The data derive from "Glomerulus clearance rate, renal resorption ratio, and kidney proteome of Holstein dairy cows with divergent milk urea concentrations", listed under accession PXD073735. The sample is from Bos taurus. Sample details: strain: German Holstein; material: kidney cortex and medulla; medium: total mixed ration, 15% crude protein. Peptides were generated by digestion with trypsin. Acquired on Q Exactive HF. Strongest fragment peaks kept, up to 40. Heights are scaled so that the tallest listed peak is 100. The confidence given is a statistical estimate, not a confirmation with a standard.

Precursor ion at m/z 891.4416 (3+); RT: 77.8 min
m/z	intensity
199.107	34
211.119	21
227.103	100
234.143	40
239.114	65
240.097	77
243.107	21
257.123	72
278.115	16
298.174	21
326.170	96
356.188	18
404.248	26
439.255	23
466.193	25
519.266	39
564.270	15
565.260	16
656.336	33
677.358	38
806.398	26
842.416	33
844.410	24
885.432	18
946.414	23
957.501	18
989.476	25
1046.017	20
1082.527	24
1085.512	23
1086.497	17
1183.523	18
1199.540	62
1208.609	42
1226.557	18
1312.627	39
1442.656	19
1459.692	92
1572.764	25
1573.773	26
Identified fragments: y2 234.143 | y4 404.248 | y6 656.336 | y7 842.416 | y9 1085.512 | y10 1199.540 | y11 1312.627 | y12 1459.692 | y13 1572.764 | y16²⁺ 989.476 | y17²⁺ 1046.017 | y20²⁺ 1208.609 | b2 257.123 | y12-NH3 1442.656 | b2-H2O 239.114 | b2-NH3 240.097 | b4-NH3 466.193 | b5-H2O 564.270 | b5-NH3 565.260 | b6-H2O 677.358 | b9-H2O 1082.527 | precursor-H2O³⁺ 885.432 | internal-PE-CO 199.107 | internal-PE 227.103 | internal-NQ 243.107 | internal-YN 278.115 | internal-PEV 326.170 | internal-PEVL 439.255 | y13 M+1 1573.773
Peptide matches: {"QQPEVLYNQIFINNEWHDAVSK": "firm, 99%"}
Chemical formula: C121H178N32O37; Precursor mass error: -0.0 ppm; Bonds covered: 12 of 21; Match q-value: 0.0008; Source protein: Aldehyde dehydrogenase, mitochondrial (ALDH2, P20000); Measured neutral mass: 2671.303 Da